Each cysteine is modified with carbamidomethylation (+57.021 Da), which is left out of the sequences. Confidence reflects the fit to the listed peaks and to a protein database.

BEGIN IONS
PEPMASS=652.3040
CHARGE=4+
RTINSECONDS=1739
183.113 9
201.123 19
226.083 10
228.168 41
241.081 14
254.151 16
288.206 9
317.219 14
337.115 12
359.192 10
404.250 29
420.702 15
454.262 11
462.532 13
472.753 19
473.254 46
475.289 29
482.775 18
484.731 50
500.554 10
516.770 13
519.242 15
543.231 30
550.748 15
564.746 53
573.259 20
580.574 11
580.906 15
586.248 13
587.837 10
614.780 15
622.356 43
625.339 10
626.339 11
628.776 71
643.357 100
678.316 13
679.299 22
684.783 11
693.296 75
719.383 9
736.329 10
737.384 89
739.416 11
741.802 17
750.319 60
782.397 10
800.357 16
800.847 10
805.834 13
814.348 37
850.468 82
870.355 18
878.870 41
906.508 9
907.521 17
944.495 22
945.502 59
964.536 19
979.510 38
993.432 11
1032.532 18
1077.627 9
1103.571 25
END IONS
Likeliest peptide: RPDRGEEQCQENQELDFASGLK (confidence 99%)
Mods: only the fixed ones; Share of listed intensity explained: 53%; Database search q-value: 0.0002; Protein match: A-kinase anchoring protein 4 (AKAP4, F6Y5Z4); Protein positions: 661-682; Measured neutral mass: 2605.187 Da; Residues whose order the peaks leave open: R1-E7, G20-K22
What each peak is:
  317.22 y3
  404.25 y4
  475.29 y5
  622.36 y6
  737.38 y7
  850.47 y8
  979.51 y9
  420.70 b7^2
  484.73 b8^2
  564.75 b9^2
  628.78 b10^2
  693.30 b11^2
  462.53 b11^3
  750.32 b12^2
  500.55 b12^3
  814.35 b13^2
  543.23 b13^3
  878.87 b14^2
  586.25 b14^3
  684.78 b11-NH3^2
  741.80 b12-NH3^2
  805.83 b13-NH3^2
  870.36 b14-NH3^2

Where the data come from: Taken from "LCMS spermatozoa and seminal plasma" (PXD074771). Source organism: Equus caballus. Experimental condition: material: seminal plasma. The enzyme used for digestion was trypsin. Instrument = Q Exactive HF; fragmentation = HCD.